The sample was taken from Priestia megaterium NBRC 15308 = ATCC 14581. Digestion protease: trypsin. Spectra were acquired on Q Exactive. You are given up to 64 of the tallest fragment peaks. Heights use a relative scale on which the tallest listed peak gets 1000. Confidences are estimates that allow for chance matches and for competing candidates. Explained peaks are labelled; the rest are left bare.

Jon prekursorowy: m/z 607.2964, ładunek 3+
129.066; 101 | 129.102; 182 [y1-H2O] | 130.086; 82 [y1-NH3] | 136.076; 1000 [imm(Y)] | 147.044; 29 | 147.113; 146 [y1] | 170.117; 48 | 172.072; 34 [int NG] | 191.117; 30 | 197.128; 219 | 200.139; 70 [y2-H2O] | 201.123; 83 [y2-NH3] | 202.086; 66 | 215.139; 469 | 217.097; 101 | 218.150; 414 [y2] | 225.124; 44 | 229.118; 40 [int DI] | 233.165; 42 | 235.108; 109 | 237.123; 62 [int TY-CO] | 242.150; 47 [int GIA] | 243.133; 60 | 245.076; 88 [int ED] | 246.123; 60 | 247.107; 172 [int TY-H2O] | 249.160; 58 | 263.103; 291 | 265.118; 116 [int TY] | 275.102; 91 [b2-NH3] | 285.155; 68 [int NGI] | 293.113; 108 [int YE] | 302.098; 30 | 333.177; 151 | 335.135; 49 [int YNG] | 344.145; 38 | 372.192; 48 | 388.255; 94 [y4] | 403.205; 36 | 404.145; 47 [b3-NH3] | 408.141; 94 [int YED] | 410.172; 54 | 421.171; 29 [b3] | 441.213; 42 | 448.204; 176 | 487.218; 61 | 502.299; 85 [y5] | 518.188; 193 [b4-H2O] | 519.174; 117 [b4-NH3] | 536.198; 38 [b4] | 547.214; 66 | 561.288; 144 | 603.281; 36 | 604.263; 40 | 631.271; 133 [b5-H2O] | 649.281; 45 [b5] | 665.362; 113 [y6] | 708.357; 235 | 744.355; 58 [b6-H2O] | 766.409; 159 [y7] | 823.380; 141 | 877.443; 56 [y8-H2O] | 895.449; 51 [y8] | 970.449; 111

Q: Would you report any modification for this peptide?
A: No, nothing to report.

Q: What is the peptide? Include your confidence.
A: {"QYEDILYETYNGIAK": "99%"}
Looks chimeric with: EIFDFIDDAK (2+, m/z 606.79): 243.133 is b2, 333.177 is y3, 448.204 is y4, 561.288 is y5, 708.357 is y6, 823.380 is y7, 970.449 is y8